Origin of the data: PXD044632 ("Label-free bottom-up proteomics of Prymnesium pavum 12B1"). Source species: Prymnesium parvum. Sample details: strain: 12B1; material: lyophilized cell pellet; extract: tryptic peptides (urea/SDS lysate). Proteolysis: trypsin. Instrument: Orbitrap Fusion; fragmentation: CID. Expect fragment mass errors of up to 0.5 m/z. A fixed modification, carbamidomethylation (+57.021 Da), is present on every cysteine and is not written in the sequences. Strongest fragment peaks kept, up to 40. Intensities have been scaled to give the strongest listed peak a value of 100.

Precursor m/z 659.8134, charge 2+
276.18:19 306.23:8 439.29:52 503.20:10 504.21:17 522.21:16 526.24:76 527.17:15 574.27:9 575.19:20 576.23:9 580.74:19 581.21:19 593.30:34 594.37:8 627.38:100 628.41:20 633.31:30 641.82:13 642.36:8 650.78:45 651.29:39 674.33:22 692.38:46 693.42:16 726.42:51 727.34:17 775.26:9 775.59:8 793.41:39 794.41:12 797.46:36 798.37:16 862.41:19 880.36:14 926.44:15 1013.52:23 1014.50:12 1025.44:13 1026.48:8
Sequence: SAFSEAVTSYTR 99%
Modifications: none | Calculated mass: 1317.6201 Da | Precursor error: -5.9 ppm | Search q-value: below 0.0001 | Precursor neutral mass: 1317.612 Da
Peak identities: 276.18 = y2+; 439.29 = y3+; 526.24 = y4+; 627.38 = y5+; 726.42 = y6+; 797.46 = y7+; 926.44 = y8+; 1013.52 = y9+; 580.74 = y10++; 306.23 = b3+; 522.21 = b5+; 593.30 = b6+; 692.38 = b7+; 793.41 = b8+; 880.36 = b9+; 504.21 = b5-H2O+; 575.19 = b6-H2O+; 674.33 = b7-H2O+; 862.41 = b9-H2O+; 1025.44 = b10-H2O+; 650.78 = parent-H2O++; 527.17 = y4+ 13C; 576.23 = b6-H2O+ 13C; 594.37 = b6+ 13C; 628.41 = y5+ 13C; 693.42 = b7+ 13C; 727.34 = y6+ 13C; 794.41 = b8+ 13C; 798.37 = y7+ 13C; 1014.50 = y9+ 13C; 1026.48 = b10-H2O+ 13C